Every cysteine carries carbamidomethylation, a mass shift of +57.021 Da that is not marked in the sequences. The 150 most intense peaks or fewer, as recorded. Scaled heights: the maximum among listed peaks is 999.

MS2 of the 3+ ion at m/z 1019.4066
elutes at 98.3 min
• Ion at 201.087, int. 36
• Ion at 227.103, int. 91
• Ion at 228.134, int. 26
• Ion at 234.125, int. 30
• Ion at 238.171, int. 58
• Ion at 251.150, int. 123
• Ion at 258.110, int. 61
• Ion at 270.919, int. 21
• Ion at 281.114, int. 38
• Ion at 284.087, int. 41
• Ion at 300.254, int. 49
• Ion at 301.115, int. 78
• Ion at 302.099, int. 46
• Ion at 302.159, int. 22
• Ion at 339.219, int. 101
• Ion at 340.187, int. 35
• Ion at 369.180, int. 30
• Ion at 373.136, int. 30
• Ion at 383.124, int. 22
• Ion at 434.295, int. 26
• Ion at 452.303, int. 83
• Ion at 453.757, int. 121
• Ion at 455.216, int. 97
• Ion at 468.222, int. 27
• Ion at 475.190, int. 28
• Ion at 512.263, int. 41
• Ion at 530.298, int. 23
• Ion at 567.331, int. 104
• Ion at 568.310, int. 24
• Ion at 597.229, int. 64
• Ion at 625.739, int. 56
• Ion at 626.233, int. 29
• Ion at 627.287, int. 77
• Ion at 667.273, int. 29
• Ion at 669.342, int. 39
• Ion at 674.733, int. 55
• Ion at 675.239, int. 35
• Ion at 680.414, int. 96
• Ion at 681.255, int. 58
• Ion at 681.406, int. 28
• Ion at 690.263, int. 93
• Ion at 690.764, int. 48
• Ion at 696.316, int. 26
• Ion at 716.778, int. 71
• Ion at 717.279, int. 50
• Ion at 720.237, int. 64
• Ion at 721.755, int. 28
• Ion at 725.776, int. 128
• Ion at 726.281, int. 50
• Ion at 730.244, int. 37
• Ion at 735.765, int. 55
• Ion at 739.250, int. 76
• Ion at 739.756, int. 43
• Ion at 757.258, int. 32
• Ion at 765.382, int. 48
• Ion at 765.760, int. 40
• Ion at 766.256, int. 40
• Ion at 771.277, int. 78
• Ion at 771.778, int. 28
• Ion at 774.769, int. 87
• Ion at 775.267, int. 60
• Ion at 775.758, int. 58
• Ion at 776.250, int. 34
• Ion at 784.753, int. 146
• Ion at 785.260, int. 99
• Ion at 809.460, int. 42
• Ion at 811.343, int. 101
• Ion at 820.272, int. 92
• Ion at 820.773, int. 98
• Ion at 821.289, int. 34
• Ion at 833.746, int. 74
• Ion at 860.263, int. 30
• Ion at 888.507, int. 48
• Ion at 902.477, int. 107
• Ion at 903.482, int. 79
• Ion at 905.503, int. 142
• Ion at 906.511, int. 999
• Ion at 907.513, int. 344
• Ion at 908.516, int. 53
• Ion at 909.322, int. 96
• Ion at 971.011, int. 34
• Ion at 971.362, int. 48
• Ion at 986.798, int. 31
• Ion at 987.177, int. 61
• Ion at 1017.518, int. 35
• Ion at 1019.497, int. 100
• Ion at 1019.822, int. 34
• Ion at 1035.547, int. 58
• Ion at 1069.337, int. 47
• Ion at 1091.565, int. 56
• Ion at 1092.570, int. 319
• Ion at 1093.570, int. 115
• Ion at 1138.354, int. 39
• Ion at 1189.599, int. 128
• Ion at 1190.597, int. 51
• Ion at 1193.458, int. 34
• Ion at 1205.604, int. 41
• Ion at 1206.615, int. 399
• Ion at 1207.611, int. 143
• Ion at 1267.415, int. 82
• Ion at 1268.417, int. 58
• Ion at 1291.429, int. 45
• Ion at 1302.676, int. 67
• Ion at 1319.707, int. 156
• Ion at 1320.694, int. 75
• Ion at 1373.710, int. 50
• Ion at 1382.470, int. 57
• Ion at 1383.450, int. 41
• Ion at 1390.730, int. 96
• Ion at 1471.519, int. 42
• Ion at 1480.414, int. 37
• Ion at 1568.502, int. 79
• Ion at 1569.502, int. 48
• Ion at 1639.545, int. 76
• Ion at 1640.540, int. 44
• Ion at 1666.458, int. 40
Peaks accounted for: 238.17 [y2 +SK(+4)]; 339.22 [y3 +T]; 452.30 [y4 +L]; 567.33 [y5 +D]; 680.41 [y6 +L]; 809.46 [y7 +E]; 906.51 [y8 +P]; 453.76 [y8(2+)]; 1035.55 [y9 +E]; 1092.57 [y10 +G]; 1206.62 [y11 +N]; 1319.71 [y12 +L]; 1390.73 [y13 +A]; 251.15 [b2 +LH]; 512.26 [b5 +GGF]; 627.29 [b6 +D]; 909.32 [b8 +S(ph)D]; 1069.34 [b9 +C]; 1480.41 [b12 +S(ph)ED]; 1666.46 [b14 +GE]; 833.75 [b14(2+)]; 434.30 [y4-H2O]; 888.51 [y8-H2O]; 1189.60 [y11-NH3]; 1302.68 [y12-NH3]; 1373.71 [y13-NH3]; 696.32 [b7-H3PO4]; 811.34 [b8-H3PO4]; 971.36 [b9-H3PO4]; 1138.35 [b10-H3PO4]; 1267.42 [b11-H3PO4]; 720.24 [b13-H3PO4(2+)]; 1568.50 [b14-H3PO4]; 784.75 [b14-H3PO4(2+)]; 1639.55 [b15-H3PO4]; 820.27 [b15-H3PO4(2+)]; 860.26 [b15-H2O(2+)]; 201.09 [int. EA]; 227.10 [int. EP]; 228.13 [int. LN]; 258.11 [int. GEA]; 284.09 [int. EDG-H2O]; 301.12 [int. NGE]; 302.10 [int. EDG]; 340.19 [int. PEL]; 373.14 [int. DGEA]; 455.22 [int. PELD]; 669.34 [int. PELDLT]; 785.26 [b14-H3PO4(2+) iso1]; 820.77 [b15-H3PO4(2+) iso1]; 907.51 [y8 iso1]; 908.52 [y8 iso2]; 1093.57 [y10 iso1]; 1190.60 [y11-NH3 iso1]; 1207.61 [y11 iso1]; 1268.42 [b11-H3PO4 iso1]; 1569.50 [b14-H3PO4 iso1]; 1640.54 [b15-H3PO4 iso1]
Proposed peptide: LHGGFDS(ph)DCS(ph)EDGEALNGEPELDLTSK(+4) (very high)
Modified residues: phosphorylation on S7, phosphorylation on S10 and a SILAC label on K27
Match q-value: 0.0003
From protein: GTP-binding protein 1 (GTPBP1, O00178)
Protein positions: 38-64
Species: Homo sapiens
Residues whose order the peaks leave open: L1-H2, G3-F5, S7-D8, S10-D12, G13-E14, S26-K27

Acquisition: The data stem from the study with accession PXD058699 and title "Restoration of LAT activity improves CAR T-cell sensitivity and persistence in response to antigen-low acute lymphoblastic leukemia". Organism of origin: Homo sapiens. Experimental condition: strain: Jurkat (CD22BBz CAR clone) co-incubated with NALM6; material: cells; time: 15 min co-incubation; extract: phosphopeptides (TiO2 and Fe-NTA enrichment); fraction: high pH fraction 5. The enzyme used for digestion was trypsin. Fragmentation: HCD; instrument: Q Exactive HF-X.